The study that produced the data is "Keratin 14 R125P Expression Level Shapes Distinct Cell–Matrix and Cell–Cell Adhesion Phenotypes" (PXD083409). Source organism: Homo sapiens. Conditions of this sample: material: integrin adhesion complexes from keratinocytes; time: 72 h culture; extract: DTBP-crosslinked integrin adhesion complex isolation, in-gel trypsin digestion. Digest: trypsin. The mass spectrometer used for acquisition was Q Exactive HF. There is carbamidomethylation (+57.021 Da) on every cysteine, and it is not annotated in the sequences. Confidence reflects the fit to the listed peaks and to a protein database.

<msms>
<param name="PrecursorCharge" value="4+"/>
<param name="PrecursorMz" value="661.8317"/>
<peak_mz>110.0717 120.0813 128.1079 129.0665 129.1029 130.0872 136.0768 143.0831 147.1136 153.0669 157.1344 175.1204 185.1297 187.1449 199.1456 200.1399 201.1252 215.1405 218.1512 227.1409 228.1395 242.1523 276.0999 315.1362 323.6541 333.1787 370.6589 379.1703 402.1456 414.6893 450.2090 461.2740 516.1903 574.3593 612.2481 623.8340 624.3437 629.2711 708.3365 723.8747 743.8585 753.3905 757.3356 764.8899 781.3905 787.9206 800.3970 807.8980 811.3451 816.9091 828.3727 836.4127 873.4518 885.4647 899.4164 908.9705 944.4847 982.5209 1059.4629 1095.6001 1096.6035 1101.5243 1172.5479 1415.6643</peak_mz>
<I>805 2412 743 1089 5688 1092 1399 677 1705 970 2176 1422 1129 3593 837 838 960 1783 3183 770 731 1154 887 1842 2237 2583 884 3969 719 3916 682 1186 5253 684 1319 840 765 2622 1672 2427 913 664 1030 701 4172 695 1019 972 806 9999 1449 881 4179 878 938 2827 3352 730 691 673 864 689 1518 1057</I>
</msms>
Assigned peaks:
  147.11 y1
  218.15 y2
  333.18 y3
  461.27 y4
  574.36 y5
  623.83 y11^2
  723.87 y13^2
  781.39 y14^2
  816.91 y15^2
  873.45 y16^2
  908.97 y17^2
  944.48 y18^2
  402.15 b3
  516.19 b4
  629.27 b5
  757.34 b6
  828.37 b7
  899.42 b8
  129.10 y1-H2O
  130.09 y1-NH3
  200.14 y2-H2O
  201.13 y2-NH3
  807.90 y15-H2O^2
  612.25 b5-NH3
  811.35 b7-NH3
  143.08 a1
  157.13 AI-CO internal
  185.13 AI internal
  242.15 LQ internal
First choice: [Acetyl]-QCANLQAAIADAEQRGEMALKDAK (90%)
Mass error: +8.8 ppm | Explained intensity: 59% | Bond coverage: 15 of 23 | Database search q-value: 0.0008 | Measured neutral mass: 2643.298 Da | Order not shown by the fragments: Q1-A3, A12-E13, Q14-A19